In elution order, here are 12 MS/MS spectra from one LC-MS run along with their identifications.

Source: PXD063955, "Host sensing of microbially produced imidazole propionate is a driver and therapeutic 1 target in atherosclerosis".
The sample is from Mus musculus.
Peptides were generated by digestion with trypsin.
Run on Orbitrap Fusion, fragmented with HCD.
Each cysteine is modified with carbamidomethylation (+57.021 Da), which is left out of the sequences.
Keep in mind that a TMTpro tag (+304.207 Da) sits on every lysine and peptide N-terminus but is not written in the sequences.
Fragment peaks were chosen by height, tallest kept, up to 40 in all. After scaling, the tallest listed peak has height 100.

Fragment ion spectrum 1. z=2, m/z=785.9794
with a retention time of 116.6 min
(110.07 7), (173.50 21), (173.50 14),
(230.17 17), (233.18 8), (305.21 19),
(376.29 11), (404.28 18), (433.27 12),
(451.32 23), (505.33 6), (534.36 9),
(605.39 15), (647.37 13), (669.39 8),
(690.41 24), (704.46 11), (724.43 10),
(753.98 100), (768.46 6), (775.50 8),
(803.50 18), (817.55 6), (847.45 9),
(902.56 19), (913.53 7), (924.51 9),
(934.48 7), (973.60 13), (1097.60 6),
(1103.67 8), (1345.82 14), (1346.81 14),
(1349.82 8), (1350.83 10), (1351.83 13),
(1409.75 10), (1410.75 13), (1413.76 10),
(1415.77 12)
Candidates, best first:
- VTGQIVAM[+15.9949]K - 99%
Ion assignments: 305.21 cleaved tag, 376.29 a1, 404.28 b1, 451.32 y1, 505.33 b2, 534.36 a3, 605.39 y3-CH4SO, 669.39 y3, 690.41 b4, 704.46 y4-CH4SO, 753.98 p-CH4SO 2+, 768.46 y4, 775.50 a5, 803.50 b5, 817.55 y5-CH4SO, 902.56 b6, 973.60 b7, 1103.67 y8-CH4SO
Looks chimeric with: QVDAESWK/2 at m/z 785.94, with 647.37 b3, 724.43 y3, 847.45 b5, 924.51 y5, 934.48 b6

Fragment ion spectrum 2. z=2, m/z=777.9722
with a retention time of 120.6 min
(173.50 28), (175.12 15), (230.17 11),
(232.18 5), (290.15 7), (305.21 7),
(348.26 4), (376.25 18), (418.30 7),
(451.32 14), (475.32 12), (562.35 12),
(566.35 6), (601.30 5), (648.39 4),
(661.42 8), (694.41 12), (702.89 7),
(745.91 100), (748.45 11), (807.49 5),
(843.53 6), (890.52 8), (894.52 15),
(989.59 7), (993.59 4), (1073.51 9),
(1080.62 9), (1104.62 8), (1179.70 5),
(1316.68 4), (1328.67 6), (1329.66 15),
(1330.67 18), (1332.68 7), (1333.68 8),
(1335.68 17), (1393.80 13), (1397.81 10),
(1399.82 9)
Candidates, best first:
- AVSVSIQDK - 99%
Ion assignments: 305.21 cleaved tag, 348.26 a1, 376.25 b1, 451.32 y1, 475.32 b2, 562.35 b3, 566.35 y2, 661.42 b4, 694.41 y3, 748.45 b5, 807.49 y4, 843.53 b6-H2O, 894.52 y5, 989.59 b7, 993.59 y6, 1080.62 y7, 1104.62 b8, 1179.70 y8

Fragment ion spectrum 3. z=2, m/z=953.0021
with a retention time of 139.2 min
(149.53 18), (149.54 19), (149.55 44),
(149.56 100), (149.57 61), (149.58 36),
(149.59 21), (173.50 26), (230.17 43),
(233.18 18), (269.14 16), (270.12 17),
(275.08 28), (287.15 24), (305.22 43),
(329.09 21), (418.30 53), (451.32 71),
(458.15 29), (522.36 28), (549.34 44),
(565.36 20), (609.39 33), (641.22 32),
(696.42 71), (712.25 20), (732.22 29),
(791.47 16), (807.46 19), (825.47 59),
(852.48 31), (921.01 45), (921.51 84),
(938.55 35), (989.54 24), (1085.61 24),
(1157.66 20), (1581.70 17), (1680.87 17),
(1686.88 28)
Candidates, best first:
- LMIEM[+15.9949]DGTENK - 99%
Ion assignments: 305.22 cleaved tag, 418.30 b1, 451.32 y1, 549.34 b2, 565.36 y2, 791.47 b4, 852.48 y5, 921.01 p-CH4SO 2+, 921.51 p-CH4SO 2+ M+1, 989.54 b6-CH4SO

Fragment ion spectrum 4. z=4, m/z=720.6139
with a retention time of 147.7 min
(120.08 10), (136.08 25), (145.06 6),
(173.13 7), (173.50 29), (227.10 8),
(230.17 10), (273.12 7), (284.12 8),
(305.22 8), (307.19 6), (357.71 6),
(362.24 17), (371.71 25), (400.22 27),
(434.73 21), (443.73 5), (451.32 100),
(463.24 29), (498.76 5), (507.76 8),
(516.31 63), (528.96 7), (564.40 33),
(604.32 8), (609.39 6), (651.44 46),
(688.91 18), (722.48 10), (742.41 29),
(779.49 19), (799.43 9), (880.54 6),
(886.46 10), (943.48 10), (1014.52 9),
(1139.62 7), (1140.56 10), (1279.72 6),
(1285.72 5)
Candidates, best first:
- GPGPEGSGAGSYFSGQGSDTGASLK - 99%
Ion assignments: 120.08 imm. F, 136.08 imm. Y, 145.06 internal GS, 227.10 internal PE, 273.12 internal SGQ, 284.12 internal GPE, 305.22 cleaved tag, 362.24 b1, 451.32 y1, 516.31 b3, 564.40 y2, 651.44 y3, 722.48 y4, 742.41 b5, 779.49 y5, 799.43 b6, 880.54 y6, 886.46 b7, 943.48 b8, 1014.52 b9, 1139.62 y9, 1140.56 b11-H2O

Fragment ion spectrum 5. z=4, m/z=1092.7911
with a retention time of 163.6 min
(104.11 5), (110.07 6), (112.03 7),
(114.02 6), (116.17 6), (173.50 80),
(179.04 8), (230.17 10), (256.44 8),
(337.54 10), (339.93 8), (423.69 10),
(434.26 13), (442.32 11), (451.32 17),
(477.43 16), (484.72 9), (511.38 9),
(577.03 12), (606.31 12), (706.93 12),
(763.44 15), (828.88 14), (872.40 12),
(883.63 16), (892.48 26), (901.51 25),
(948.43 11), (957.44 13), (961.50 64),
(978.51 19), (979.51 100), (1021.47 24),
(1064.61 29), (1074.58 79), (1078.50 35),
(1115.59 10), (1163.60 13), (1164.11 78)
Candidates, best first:
- EGDTQNEPSGEAHSLGQPPDDTPYEWDLDKK - 90%
Ion assignments: 110.07 imm. H, 434.26 b1, 442.32 y2 2+, 451.32 y1, 606.31 b3, 706.93 y6 2+, 828.88 b13 2+, 872.40 b14 2+, 883.63 y2, 901.51 y9 2+, 948.43 b16-H2O 2+, 957.44 b16 2+, 1021.47 b17 2+, 1078.50 b7, 1115.59 y13 2+, 1164.11 y14 2+

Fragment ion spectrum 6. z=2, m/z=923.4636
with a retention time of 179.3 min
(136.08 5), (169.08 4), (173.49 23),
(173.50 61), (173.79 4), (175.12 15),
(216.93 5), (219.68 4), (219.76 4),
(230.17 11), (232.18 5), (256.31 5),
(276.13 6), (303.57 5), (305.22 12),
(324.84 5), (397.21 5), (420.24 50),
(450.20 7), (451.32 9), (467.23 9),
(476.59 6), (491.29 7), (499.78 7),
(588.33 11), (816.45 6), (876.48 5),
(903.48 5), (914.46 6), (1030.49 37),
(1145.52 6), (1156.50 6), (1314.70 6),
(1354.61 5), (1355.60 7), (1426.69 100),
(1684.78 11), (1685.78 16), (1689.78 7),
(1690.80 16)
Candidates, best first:
- DPALDSLAYEYER - 99%
Ion assignments: 136.08 imm. Y, 175.12 y1, 305.22 cleaved tag, 397.21 internal PALD, 420.24 b1, 450.20 y3-NH3, 467.23 y3, 588.33 b3, 816.45 b5, 903.48 b6, 914.46 p-H2O 2+, 1030.49 y8, 1145.52 y9, 1426.69 y12

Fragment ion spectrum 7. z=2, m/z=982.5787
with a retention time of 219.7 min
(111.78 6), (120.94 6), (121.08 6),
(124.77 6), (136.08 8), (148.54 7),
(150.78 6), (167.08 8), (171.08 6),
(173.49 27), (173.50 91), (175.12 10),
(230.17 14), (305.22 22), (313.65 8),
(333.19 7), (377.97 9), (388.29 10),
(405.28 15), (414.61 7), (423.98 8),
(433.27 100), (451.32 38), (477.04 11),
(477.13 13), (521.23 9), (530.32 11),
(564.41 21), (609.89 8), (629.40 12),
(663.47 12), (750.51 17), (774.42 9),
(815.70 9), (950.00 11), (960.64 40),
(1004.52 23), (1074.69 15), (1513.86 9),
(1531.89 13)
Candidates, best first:
- QPVCTNPLSVLK - 99%
Ion assignments: 305.22 cleaved tag, 405.28 a1, 433.27 b1, 451.32 y1, 530.32 b2, 564.41 y2, 629.40 b3, 663.47 y3, 750.51 y4, 960.64 y6, 1004.52 b6, 1074.69 y7, 1513.86 b11, 1531.89 y11

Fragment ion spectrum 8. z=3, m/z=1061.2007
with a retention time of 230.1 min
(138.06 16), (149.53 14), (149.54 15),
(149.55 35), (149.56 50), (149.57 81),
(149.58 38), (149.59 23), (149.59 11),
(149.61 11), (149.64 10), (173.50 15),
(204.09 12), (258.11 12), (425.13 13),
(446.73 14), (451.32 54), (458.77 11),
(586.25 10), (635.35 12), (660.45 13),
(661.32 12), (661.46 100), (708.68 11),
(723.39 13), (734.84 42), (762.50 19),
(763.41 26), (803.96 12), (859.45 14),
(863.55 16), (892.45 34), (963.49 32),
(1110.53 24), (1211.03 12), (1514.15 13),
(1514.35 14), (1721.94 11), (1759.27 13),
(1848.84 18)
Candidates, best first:
- AQMQEAM[+15.9949]TQEVSDVFSDTTTPIK - 90%
Ion assignments: 451.32 y1, 635.35 b3, 661.46 y3, 762.50 y4, 763.41 b4, 863.55 y5, 892.45 b5, 963.49 b6, 1110.53 b7

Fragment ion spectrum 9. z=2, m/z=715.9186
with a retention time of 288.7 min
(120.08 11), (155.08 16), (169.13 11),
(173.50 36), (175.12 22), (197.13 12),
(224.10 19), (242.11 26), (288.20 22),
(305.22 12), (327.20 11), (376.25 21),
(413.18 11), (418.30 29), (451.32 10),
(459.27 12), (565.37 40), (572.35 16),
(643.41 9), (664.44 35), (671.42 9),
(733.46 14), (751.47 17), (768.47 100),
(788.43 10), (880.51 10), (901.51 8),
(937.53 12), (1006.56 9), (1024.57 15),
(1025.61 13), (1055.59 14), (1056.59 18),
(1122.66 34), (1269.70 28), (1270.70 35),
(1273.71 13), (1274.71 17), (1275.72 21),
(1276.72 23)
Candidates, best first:
- APWELLELR - 90%
Ion assignments: 175.12 y1, 288.20 y2, 305.22 cleaved tag, 376.25 b1, 643.41 y5, 788.43 b4, 901.51 b5, 1055.59 y8, 1056.59 y8 M+1
Looks chimeric with: LFVSEGSPGSLPVLAAAAR/3 at m/z 716.08, with 459.27 y5, 565.37 b2, 572.35 y6, 664.44 b3, 671.42 y7, 751.47 b4, 768.47 y8, 880.51 b5, 937.53 b6, 1024.57 b7, 1025.61 y11, 1122.66 y12

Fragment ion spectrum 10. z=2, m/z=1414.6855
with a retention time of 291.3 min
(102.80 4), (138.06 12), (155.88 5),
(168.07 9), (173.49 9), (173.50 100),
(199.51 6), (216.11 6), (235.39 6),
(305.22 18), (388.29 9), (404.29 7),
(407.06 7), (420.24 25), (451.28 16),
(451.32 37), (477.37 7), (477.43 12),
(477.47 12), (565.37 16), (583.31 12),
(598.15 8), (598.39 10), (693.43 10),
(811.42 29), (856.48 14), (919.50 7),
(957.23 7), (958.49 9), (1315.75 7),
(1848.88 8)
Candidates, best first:
- DYLDFLDDEEDQGIYQNK - 90%
Ion assignments: 305.22 cleaved tag, 420.24 b1, 451.32 y1, 565.37 y2, 583.31 b2, 693.43 y3, 811.42 b4, 856.48 y4, 958.49 b5

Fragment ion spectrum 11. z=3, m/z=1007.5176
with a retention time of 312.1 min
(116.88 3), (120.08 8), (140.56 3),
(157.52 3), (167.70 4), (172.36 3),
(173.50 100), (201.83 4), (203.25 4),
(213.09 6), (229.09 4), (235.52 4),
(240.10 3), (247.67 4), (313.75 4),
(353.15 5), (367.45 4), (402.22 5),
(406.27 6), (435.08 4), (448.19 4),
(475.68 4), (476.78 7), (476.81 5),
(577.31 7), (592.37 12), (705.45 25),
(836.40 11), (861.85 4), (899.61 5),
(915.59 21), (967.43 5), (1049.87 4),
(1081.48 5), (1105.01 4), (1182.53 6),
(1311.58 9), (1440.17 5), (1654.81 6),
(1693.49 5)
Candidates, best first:
- TVSLPLPDLGANNLETNMGSDASPFR - 90%
Ion assignments: 120.08 imm. F, 402.22 y3-NH3, 406.27 b1, 577.31 y5, 592.37 b3, 705.45 b4, 836.40 y8, 915.59 b6, 967.43 y9, 1081.48 y10, 1182.53 y11, 1311.58 y12

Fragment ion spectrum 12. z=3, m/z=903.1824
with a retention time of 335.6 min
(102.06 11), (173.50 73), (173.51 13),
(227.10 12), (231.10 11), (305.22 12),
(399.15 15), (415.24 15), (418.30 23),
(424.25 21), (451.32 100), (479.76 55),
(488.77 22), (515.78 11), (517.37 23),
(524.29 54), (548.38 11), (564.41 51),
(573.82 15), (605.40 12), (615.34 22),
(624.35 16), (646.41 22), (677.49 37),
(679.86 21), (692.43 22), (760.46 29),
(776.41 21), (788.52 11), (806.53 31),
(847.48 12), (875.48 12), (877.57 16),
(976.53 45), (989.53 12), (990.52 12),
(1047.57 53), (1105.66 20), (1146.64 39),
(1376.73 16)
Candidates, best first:
- IVENSEAVTEILNNAELLK - 99%
Ion assignments: 102.06 imm. E, 231.10 internal TE, 305.22 cleaved tag, 418.30 b1, 451.32 y1, 517.37 b2, 564.41 y2, 646.41 b3, 677.49 y3, 760.46 b4, 788.52 y4-H2O, 806.53 y4, 847.48 b5, 877.57 y5, 976.53 b6, 1047.57 b7, 1105.66 y7, 1146.64 b8, 1376.73 b10
Looks chimeric with: GEGLDVNVTLPEGDISISGPK/3 at m/z 902.51, with 548.38 y2, 605.40 y3, 692.43 y4, 776.41 b5, 875.48 b6, 989.53 b7